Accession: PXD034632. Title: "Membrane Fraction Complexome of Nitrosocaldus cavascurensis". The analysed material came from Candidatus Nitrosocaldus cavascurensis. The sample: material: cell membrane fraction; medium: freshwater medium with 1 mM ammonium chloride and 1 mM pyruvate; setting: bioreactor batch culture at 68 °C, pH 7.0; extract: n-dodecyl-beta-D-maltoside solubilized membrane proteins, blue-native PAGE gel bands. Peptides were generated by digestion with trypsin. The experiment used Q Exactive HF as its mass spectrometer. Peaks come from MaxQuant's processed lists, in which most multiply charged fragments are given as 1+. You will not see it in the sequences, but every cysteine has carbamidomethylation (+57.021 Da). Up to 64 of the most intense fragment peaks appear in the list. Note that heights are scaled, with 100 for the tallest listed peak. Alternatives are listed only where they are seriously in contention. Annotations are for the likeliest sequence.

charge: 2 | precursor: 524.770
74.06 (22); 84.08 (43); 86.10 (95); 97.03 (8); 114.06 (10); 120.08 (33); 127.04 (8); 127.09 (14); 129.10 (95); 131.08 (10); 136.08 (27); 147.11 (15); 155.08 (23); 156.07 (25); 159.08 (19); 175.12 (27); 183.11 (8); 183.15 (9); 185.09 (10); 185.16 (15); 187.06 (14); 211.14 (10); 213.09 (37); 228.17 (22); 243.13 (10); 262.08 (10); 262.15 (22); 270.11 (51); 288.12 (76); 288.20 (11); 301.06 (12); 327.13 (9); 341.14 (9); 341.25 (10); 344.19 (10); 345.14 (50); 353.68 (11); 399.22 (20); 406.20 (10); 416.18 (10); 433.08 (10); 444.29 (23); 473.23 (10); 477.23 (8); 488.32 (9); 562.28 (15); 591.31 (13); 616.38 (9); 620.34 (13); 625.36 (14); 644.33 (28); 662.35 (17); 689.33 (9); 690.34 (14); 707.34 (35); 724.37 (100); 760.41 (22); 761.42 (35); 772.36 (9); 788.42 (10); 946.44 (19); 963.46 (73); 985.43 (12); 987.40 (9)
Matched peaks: 288.12 y3; 345.14 y4; 416.18 y5; 228.17 b2; 341.25 b3; 761.42 b7; 270.11 y3-H2O; 327.13 y4-H2O; 211.14 b2-NH3; 344.19 b6-NH3^2+; 341.14 internal-AGPD; 406.20 internal-IEY; 477.23 internal-IEYA; 84.08 Imm-K-NH3; 86.10 Imm-L/I; 136.08 Imm-Y
Likeliest peptide: VKIEYAGPDG - high, 99%
PTMs: none
Formula: C47H73N11O16
Theoretical neutral mass: 1047.5237 Da
Explained intensity: 33%
Cleavages seen: 5 of 9
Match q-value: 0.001
Taxon: Candidatus Nitrosocaldus
Cleavage: one end was not made by the enzyme